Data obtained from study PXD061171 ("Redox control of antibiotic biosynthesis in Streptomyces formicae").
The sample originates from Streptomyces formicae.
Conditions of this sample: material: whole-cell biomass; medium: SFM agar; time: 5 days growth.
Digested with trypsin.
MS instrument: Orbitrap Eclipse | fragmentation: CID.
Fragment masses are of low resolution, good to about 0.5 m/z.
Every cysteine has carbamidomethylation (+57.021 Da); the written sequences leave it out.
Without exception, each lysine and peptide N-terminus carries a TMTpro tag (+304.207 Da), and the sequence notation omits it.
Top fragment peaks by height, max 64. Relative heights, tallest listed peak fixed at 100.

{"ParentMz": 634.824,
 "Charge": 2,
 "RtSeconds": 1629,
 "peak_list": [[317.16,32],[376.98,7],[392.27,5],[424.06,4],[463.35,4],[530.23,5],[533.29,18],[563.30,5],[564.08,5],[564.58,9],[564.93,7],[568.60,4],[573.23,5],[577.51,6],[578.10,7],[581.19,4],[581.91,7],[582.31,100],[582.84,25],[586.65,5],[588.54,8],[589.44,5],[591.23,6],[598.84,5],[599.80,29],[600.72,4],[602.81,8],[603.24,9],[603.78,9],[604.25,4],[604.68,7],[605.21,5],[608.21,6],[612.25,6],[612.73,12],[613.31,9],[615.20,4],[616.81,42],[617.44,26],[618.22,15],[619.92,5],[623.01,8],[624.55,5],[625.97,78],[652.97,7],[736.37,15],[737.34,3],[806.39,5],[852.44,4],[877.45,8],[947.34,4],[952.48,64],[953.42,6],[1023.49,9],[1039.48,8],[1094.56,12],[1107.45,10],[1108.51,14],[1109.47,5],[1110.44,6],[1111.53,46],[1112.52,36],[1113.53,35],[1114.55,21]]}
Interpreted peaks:
ion	m/z
y3	317.16
b1	392.27
b2	463.35
y5	533.29
p-H2O^2	625.97
b5	736.37
b5 isotope	737.34
y8	806.39
y9	877.45
b7	952.48
b7 isotope	953.42
b8	1023.49
b9	1094.56
Potential peptides:
1. SASGETDAAR | 0.99
Modified residues: only the fixed ones; Calculated mass: 1267.6329 Da; Explained intensity: 29%; Bonds covered: 6 of 9; Source protein: RNA polymerase sigma factor (KY5_3411c, A0A291Q9Q6); Location: 11-20